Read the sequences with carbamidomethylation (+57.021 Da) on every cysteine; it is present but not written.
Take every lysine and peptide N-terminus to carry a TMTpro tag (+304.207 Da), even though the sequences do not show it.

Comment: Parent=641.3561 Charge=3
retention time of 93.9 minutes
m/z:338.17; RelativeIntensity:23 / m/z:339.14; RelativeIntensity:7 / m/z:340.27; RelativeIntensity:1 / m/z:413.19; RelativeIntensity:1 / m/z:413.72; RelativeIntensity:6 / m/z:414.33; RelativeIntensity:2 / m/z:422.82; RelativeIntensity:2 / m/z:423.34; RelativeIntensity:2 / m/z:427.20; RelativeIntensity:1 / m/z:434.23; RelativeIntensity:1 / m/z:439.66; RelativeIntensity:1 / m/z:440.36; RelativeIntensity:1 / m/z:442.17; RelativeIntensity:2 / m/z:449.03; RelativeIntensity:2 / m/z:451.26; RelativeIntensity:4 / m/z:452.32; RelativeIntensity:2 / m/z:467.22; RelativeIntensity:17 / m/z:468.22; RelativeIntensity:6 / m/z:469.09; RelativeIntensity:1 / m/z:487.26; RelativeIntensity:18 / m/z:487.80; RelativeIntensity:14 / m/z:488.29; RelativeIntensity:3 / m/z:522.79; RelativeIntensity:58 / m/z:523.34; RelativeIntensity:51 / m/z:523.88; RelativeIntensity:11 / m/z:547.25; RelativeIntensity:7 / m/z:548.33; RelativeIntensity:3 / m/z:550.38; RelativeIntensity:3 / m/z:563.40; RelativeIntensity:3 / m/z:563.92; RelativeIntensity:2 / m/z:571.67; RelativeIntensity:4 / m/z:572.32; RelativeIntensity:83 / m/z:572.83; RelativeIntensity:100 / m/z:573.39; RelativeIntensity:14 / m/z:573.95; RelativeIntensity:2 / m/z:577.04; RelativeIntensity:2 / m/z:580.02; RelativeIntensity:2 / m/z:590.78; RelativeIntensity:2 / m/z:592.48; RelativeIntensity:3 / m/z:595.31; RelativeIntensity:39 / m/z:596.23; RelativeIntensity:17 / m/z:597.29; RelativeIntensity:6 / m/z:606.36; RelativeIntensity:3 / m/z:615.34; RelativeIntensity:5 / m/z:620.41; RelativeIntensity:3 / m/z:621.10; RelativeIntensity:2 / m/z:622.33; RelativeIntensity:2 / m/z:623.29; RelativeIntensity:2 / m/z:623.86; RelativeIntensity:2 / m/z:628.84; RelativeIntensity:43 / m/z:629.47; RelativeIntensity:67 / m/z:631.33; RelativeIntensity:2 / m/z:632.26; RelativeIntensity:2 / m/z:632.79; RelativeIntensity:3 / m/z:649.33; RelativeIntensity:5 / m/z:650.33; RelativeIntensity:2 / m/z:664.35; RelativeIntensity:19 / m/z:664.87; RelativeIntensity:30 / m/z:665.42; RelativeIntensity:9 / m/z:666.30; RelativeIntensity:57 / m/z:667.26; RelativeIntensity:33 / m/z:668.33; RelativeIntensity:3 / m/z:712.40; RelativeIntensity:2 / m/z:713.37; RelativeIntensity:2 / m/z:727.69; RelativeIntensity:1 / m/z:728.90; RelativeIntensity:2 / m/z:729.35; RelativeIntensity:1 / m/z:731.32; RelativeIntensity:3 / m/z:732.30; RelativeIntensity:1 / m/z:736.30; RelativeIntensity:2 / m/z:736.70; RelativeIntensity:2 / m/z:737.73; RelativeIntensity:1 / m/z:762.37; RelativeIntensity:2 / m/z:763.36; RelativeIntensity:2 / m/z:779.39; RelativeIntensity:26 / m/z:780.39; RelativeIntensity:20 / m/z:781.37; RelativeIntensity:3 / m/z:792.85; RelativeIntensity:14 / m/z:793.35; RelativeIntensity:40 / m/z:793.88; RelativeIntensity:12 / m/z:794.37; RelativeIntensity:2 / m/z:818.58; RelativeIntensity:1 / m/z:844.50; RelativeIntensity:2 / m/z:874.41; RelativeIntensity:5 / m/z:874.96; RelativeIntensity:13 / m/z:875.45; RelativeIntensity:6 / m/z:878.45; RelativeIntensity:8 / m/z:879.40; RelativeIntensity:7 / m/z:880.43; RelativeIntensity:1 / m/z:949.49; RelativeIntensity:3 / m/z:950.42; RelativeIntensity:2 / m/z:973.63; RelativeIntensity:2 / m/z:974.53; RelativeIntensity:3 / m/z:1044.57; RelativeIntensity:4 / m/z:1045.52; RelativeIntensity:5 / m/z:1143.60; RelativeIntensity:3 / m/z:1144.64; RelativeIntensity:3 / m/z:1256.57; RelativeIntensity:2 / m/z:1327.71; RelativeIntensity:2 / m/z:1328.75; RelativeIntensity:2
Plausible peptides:
#1 ELPSLEAVLAQEYR, high, 99%
Chemical formula: C80[13C]7H141N19[15N]2O27 | Calculated mass: 1921.0481 Da | Explained intensity: 49% | Bond coverage: 11 of 13 | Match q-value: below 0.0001 | Protein: 3-hydroxyisobutyryl-CoA hydrolase (KY5_0408, A0A291Q1R3) | Species: Streptomyces formicae
Ions assigned: {"y2": 338.17, "y3": 467.22, "y3 M+1": 468.22, "b6++": 487.26, "b7++": 522.79, "b2": 547.25, "b8++": 572.83, "y4": 595.31, "b9++": 628.84, "y5-NH3": 649.33, "y5-NH3 M+1": 650.33, "b10++": 664.87, "y5": 666.30, "b4": 731.32, "b4 M+1": 732.30, "y6-NH3": 762.37, "y6": 779.39, "b12++": 793.35, "b5": 844.50, "b13++": 874.96, "y7": 878.45, "y8": 949.49, "y8 M+1": 950.42, "b7": 1044.57, "b8": 1143.60}

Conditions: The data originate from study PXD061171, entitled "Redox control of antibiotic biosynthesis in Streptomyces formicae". The specimen is from Streptomyces formicae. The sample: material: whole-cell biomass; medium: SFM agar; time: 5 days growth. Digestion of the proteins employed trypsin. Instrument used: Orbitrap Eclipse. Fragmentation used: CID. Fragments were measured at unit resolution, so match them within 0.5 m/z.